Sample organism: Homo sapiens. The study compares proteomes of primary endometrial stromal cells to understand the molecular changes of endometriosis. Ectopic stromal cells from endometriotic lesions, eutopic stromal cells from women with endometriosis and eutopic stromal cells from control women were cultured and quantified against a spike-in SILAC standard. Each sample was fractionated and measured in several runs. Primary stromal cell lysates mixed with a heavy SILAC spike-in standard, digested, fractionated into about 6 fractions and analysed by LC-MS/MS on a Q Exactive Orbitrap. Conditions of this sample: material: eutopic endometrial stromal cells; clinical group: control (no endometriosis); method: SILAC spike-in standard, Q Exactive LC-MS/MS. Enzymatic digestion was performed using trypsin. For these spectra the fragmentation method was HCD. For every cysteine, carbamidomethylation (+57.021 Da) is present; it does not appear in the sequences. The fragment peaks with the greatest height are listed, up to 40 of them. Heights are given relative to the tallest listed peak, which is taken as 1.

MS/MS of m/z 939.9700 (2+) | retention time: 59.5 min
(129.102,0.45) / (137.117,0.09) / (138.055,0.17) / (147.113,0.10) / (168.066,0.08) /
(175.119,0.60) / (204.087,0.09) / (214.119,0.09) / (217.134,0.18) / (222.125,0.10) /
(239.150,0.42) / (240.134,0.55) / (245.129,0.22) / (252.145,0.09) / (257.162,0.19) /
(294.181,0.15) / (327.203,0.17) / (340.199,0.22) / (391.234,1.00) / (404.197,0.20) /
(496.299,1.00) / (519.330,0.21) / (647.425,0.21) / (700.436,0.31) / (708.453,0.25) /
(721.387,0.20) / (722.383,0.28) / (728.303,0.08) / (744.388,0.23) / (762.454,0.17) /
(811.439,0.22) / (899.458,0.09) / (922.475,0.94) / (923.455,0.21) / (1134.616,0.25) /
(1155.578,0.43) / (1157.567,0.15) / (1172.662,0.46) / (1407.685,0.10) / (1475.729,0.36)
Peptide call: QKM[Oxidation]PEDGLSDDKKPFK [99%]
Elemental formula: C81H131N21O28S | Precursor mass error: +3.3 ppm | From protein: Caldesmon (CALD1, Q05682) | Observed mass: 1877.925 Da | Residues the ladder does not order: Q1-K2, P4-D6, G7-D10
Interpreted peaks: y3 391.234 | b2-NH3 240.134 | y1-H2O 129.102 | b2-H2O 239.150 | y13 1475.729 | y10 1134.616 | b3-CH4SO 340.199 | y4 519.330 | y5 647.425 | b3 404.197 | b2 257.162 | y6 762.454 | y2 294.181 | y1 147.113